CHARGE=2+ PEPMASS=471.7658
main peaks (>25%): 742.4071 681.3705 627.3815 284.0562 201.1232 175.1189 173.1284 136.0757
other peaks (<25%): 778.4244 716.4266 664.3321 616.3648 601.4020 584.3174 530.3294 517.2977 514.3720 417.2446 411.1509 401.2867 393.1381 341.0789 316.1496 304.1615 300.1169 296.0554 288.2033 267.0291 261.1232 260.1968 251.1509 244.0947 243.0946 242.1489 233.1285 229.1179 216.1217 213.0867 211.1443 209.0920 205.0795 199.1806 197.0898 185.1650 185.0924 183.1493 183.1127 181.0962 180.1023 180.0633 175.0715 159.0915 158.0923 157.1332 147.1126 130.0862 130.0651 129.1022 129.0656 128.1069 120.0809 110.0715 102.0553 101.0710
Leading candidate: SIDPLLER (confident)
PTMs: none | Molecular formula: C41H71N11O14 | Precursor mass error: -1.2 ppm | Bonds covered: 6 of 7 | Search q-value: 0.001 | Precursor neutral mass: 941.517 Da | Stretches of unproven order: S1-I2
Peak assignments:
175.1189	y1
304.1615	y2
417.2446	y3
530.3294	y4
627.3815	y5
742.4071	y6
201.1232	b2
316.1496	b3
158.0923	y1-NH3
183.1127	b2-H2O
173.1284	a2
183.1493	int(PL-CO)
185.0924	int(DP-CO)
211.1443	int(PL)
213.0867	int(DP)
229.1179	int(ID)
102.0553	imm E

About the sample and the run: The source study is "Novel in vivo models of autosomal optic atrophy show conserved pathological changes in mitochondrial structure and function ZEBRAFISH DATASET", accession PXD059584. This one is from Danio rerio. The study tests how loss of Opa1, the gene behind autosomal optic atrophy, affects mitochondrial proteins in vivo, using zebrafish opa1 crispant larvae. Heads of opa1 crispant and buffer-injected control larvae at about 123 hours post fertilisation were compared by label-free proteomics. Peptides were produced with trypsin as the protease. The instrument in this experiment was Q Exactive. Note that fragments of known charge are reported as if singly charged.